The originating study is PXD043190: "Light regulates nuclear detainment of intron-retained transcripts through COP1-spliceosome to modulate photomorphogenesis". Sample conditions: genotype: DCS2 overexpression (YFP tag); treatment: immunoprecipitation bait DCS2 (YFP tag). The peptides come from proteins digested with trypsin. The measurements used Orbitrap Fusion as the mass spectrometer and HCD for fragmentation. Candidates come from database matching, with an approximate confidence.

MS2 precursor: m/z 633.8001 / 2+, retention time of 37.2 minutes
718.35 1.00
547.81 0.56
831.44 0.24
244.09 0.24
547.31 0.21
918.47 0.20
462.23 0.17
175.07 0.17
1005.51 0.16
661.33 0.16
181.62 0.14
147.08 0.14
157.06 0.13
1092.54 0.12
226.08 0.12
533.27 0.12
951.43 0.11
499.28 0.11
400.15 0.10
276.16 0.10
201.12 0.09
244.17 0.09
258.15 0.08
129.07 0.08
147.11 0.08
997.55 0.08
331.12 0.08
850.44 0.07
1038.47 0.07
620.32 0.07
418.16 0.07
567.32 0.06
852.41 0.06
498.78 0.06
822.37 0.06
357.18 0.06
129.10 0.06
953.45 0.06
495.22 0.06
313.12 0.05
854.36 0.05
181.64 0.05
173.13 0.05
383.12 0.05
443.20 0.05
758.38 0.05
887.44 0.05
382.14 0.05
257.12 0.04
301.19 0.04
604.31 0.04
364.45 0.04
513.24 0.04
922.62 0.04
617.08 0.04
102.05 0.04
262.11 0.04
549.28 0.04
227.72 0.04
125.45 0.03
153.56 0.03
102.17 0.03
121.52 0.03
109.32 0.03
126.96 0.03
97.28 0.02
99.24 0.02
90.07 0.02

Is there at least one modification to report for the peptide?
The answer is no.

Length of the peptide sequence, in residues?
A total of 13 residues.

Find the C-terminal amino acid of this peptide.
Lysine (K)

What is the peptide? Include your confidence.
{"SSSSSIGGAAWEK": "99%"}

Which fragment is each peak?
mz,ion
102.05,imm(E)
129.07,int(GA)
129.10,y1-H2O+
147.08,a2+
147.11,y1+
157.06,b2-H2O+
173.13,int(SI-CO)
175.07,b2+
201.12,int(SI)
244.09,b3-H2O+
257.12,int(GGAA)
258.15,y2-H2O+
262.11,b3+
276.16,y2+
331.12,b4-H2O+
418.16,b5-H2O+
462.23,y3+
533.27,y4+
604.31,y5+
661.33,y6+
718.35,y7+
831.44,y8+
918.47,y9+
1005.51,y10+
1092.54,y11+

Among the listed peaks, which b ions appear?
b2 and b3.